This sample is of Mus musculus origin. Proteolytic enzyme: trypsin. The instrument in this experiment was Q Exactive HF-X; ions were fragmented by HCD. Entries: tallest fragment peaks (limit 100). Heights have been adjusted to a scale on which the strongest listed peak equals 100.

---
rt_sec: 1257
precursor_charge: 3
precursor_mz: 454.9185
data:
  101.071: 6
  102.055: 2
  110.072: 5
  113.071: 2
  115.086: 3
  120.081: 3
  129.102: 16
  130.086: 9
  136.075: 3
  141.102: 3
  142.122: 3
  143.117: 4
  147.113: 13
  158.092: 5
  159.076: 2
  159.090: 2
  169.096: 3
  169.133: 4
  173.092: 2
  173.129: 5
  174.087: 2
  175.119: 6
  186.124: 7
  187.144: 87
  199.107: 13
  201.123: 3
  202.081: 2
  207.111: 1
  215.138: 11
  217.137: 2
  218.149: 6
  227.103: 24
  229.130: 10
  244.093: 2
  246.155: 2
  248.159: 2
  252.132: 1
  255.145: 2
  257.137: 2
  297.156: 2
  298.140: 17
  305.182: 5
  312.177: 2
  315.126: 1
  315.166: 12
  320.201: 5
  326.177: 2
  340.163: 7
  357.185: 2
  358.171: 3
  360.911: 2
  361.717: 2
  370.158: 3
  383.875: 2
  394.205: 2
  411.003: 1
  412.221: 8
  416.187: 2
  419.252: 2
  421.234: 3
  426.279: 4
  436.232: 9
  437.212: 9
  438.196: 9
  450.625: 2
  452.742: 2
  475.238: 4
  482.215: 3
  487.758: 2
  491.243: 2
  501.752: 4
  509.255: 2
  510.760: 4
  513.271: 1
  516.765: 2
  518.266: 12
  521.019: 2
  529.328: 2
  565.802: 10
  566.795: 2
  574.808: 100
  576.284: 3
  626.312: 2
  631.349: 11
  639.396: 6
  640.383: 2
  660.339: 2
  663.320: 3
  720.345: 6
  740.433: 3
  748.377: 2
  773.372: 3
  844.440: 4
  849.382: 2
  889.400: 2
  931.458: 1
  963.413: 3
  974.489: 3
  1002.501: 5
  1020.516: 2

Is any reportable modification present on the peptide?
None to report.

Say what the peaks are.
m/z 147.113: y1+
m/z 218.149: y2+
m/z 305.182: y3+
m/z 491.243: y5+
m/z 748.377: y7+
m/z 452.742: y8++
m/z 518.266: y9++
m/z 574.808: y10++
m/z 631.349: y11++
m/z 421.234: y11+++
m/z 215.138: b2+
m/z 129.102: y1-H2O+
m/z 130.086: y1-NH3+
m/z 201.123: y2-NH3+
m/z 509.255: y9-H2O++
m/z 565.802: y10-H2O++
m/z 187.144: a2+
m/z 159.076: internal-SA
m/z 297.156: internal-KEG-H2O
m/z 315.166: internal-KEG
m/z 529.328: internal-LMRK
m/z 102.055: immonium E

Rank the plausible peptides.
TILMRKEGESAK
Est. probability: 99%
Looks chimeric with: NSSINEGSTYHR (3+), giving y1+ 175.119, b2+ 202.081, y2+ 312.177, y3+ 475.238, y4+ 576.284, y5+ 663.320, y6+ 720.345, y7+ 849.382